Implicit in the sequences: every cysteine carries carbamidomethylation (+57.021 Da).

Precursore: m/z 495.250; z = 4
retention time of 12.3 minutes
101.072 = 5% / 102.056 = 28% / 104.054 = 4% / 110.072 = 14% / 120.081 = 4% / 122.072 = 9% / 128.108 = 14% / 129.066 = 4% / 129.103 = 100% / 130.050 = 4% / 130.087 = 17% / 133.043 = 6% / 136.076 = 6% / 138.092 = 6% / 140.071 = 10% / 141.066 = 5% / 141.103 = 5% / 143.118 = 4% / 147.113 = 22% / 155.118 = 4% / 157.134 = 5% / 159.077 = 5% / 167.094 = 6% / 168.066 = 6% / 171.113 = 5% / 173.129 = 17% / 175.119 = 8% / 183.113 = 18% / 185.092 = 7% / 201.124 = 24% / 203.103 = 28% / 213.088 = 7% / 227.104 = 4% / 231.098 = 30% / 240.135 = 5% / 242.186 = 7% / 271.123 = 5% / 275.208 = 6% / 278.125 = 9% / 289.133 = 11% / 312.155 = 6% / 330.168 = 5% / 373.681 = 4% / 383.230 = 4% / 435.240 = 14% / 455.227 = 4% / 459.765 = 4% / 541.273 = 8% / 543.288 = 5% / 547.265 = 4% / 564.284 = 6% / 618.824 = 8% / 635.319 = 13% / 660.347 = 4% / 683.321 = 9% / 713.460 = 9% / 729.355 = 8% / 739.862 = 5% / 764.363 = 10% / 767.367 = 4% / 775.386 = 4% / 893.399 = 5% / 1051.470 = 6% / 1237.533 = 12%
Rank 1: VTEVALKGEGTEEAECKK
How sure: 99%
Mods: only the fixed ones
Monoisotopic mass: 1976.9725 Da
Bond coverage: 14 of 17
Species: Homo sapiens
Measured neutral mass: 1976.971 Da
Order not shown by the fragments: V1-T2, G8-E9, G10-T11
Matched peaks: 147.113: y1 | 275.208: y2 | 435.240: y3 | 564.284: y4 | 635.319: y5 | 764.363: y6 | 893.399: y7 | 1051.470: y9 | 1237.533: y11 | 683.321: y12^2+ | 739.862: y13^2+ | 775.386: y14^2+ | 201.124: b2 | 330.168: b3 | 129.103: y1-H2O | 130.087: y1-NH3 | 373.681: y6-H2O^2+ | 183.113: b2-H2O | 312.155: b3-H2O | 173.129: a2 | 102.056: imm E | 133.043: imm C(cam)

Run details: The sample analysed here came from Homo sapiens. Experimental condition: strain: HCT116; material: cultured cells; extract: cytoplasmic fraction; treatment: untreated; method: shotgun LC-MS/MS, Q Exactive. The proteins were cleaved with trypsin. Which fragmentation method? HCD.